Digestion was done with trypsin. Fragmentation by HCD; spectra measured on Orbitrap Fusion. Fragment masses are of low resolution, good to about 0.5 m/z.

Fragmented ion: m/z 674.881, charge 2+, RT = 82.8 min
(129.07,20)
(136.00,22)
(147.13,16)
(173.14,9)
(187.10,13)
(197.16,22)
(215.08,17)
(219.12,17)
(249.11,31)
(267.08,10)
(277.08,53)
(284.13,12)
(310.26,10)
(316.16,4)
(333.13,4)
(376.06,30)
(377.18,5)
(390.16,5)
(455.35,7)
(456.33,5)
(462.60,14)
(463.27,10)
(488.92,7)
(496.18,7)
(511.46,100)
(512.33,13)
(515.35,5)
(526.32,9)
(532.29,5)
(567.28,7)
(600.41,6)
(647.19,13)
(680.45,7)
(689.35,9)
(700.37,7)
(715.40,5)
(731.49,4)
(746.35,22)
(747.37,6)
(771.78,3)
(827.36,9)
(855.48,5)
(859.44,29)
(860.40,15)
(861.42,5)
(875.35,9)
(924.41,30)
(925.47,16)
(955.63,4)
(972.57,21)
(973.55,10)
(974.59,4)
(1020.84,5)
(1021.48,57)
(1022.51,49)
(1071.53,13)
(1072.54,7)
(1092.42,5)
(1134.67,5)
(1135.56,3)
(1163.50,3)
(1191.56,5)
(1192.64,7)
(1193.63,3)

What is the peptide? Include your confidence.
ITIPPFLAYGEK - secure

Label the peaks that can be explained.
129.07: y1-H2O
136.00: imm(Y)
147.13: y1
187.10: a2
197.16: b2-H2O
215.08: b2
310.26: b3-H2O
316.16: y3-NH3
333.13: y3
462.60: y8^2+
496.18: y4
511.46: y9^2+
567.28: y5
680.45: y6
827.36: y7
924.41: y8
925.47: y8 isotope
1021.48: y9
1134.67: y10
1135.56: y10 isotope

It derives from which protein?
peptidylprolyl isomerase (fkbp10.L, Q9I8P8), residues 212 to 223; number of other genes with the same peptide: 2.

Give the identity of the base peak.
That peak, m/z 511.46, is y9^2+: the last 9 residues (PPFLAYGEK), charge 2+.

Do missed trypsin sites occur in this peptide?
No, none.

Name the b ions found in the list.
b2.